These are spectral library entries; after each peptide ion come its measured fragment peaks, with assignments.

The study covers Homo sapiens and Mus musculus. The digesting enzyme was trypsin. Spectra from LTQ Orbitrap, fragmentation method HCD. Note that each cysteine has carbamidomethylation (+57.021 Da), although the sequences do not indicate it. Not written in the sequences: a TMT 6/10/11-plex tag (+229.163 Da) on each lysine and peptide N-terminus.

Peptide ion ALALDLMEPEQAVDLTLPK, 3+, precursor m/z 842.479
110.0709 2
120.0805 5
136.0754 1
143.0813 1
155.0816 2
172.1077 2 internal QA-CO
178.3449 10
178.3516 19
181.0970 1
185.0918 1
197.1282 1 internal LT-H2O
199.1071 8 internal EP-CO
200.1022 4 internal QA
201.1227 3 internal LD-CO
209.0915 3 internal EP-H2O
213.0864 1
215.1017 2 internal VD
215.1387 2 internal LT
226.1180 2
227.1019 18 internal EP
229.1177 3 internal LD
230.1695 23 tag ion
230.1756 1
240.0969 4 internal EQ-H2O
242.1492 4
244.1284 8
248.1802 2
254.1490 2
258.1077 3 internal EQ
261.0896 2 internal ME
273.2119 2 a1+
282.1438 2
286.1389 2 internal AVD
298.1389 2
299.1708 2 internal QAV
301.2066 6 b1+
311.1342 1
312.1545 5 internal DLT-H2O
313.1024 2
319.2087 2
327.1661 2
330.1650 3 internal DLT
331.1132 2
337.1499 3 internal PEQ-H2O
338.1341 2
341.2178 2
355.1603 29 internal PEQ
357.1386 2
362.1338 1
369.1759 1
376.2752 23 y1+
386.2957 2 a2+
396.1861 2
398.2020 2
408.1861 2
409.1706 1
413.7635 2
414.1973 1 internal QAVD
414.2905 9 b2+
426.1972 11 internal PEQA
447.3116 2
472.3241 2
473.3276 100 y2+
485.3274 16 b3+
489.3589 2
497.2695 2
505.2950 1
505.7979 3
525.2667 1 internal PEQAV
561.2711 2
570.4151 2 a4+
586.4111 10 y3+
598.4112 10 b4+
602.4416 1
640.2921 4 internal PEQAVD
641.4514 2
643.3304 2
687.4588 10 y4+
713.4377 60 b5+
756.4008 3
798.5262 4 a6+
800.5435 5 y5+
826.5214 39 b6+
870.4374 4
915.5688 6 y6+
916.4398 1
929.5625 3 a7+
941.4734 5
956.5647 1
957.5612 22 b7+
1014.6375 2 y7+
1058.6090 4 a8+
1068.5876 2 b8-H2O+
1086.5123 2
1086.6031 41 b8+
1087.6995 2
1102.5441 2
1231.5826 2
1270.6313 2
1312.6984 5 b10+
Posterior probability: 99%

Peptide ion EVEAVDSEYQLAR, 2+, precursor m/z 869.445
110.0711 7
112.0867 4 imm(R-NH3)
115.0864 3
116.0704 5
136.0754 39 imm(Y)
158.0921 16 y1-NH3+
171.1125 3 internal AV
173.1492 7
175.1185 65 y1+
175.1558 4
176.1591 5
178.3454 5
178.3521 6
181.0967 8
185.1280 4 internal LA
186.1234 3
186.1525 8
188.1592 12
197.1278 4
199.0708 6 internal SE-H2O
201.0863 5 internal EA
201.1228 4 internal VE-CO
203.0655 4 internal DS
214.1544 4 internal QL-CO
215.1021 4 internal VD
217.0814 9 internal SE
229.1179 10 internal VE
229.1290 13 y2-NH3+
229.1663 3
230.1697 100 tag ion
242.1493 4 internal QL
246.1555 12 y2+
248.1803 12
275.1021 5
286.1391 5 internal AVD
292.1286 25 internal YQ
300.1549 10 internal VEA
314.0976 10 internal DSE-H2O
331.2175 46 a1+
332.1083 8 internal DSE
342.2130 8 y3-NH3+
359.2125 86 b1+
359.2397 9 y3+
376.2756 10
379.2176 3
380.1448 5 internal SEY
397.1714 6
405.2128 5 internal YQL
415.1813 3 internal EAVD
430.2862 15 a2+
458.2809 27 b2+
470.2710 4 y4-NH3+
487.2978 6 y4+
495.1715 5 internal DSEY
508.2034 4 internal SEYQ
559.3282 12 a3+
587.3229 53 b3+
626.3524 3
630.3655 5 a4+
650.3606 27 y5+
658.3601 51 b4+
729.4325 4 a5+
757.4285 20 b5+
779.4030 4 y6+
849.4229 4
866.4349 61 y7+
867.4376 65 y7+ iso1
872.4546 36 b6+
941.4769 8 b7-H2O+
942.4791 9 b7-H2O+ iso1
959.4867 11 b7+
960.4907 14
964.4368 4 y8-NH3+
965.4374 4 y8-NH3+ iso1
981.4605 8 y8+
982.4637 10
1060.5334 6 a8+
1061.5372 8 a8+ iso1
1070.5183 6 b8-H2O+
1071.5212 9
1080.5302 4 y9+
1081.5330 8
1088.5295 21 b8+
1089.5315 29
1151.5671 11 y10+
1152.5692 24
1224.5994 4
1251.5957 4 b9+
1252.5934 10
1263.6006 4
1280.6086 5 y11+
1281.6117 17
1379.6711 5
1380.6754 28
1509.7195 10
1563.7355 7
1566.7426 7
1580.7565 19
1581.7563 23
1583.7684 22
Posterior probability: 99%

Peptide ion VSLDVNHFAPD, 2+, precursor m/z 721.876
110.0711 61 imm(H)
120.0806 5 imm(F)
141.1020 1 internal AP-CO
169.0968 2 internal AP
175.1185 1
178.3481 5
207.0870 2
214.1181 1 internal VN
224.1137 3 internal NH-CO
230.1697 11 tag ion
231.0970 18 y2+
235.0822 2
248.1802 1
252.1087 2 internal NH
257.1391 3 internal HF-CO
285.1340 3 internal HF
301.2433 4 a1+
302.1340 2 y3+
306.1552 2
329.2383 7 b1+
338.1605 4
343.2535 1
351.1769 2 internal VNH
356.1710 1 internal HFA
376.2752 1
416.2704 6 b2+
474.7755 2
475.2682 11
475.7836 4
483.7814 8
488.7730 1 b7-H2O++
489.2657 5 b7-NH3++
497.7788 14 b7++
501.3596 2 a3+
529.3546 6 b3+
548.8013 2
557.3153 3
571.3127 1 b8++
572.3959 1
644.3806 59 b4+
715.4539 3 a5+
742.4602 1
743.4484 30 b5+
760.4755 3
812.4694 3
813.5024 1
829.4963 12 a6+
839.4808 3 b6-H2O+
856.4909 1
857.4910 100 b6+
966.5551 3 a7+
977.5231 3 b7-NH3+
994.5494 3 b7+
Posterior probability: 99%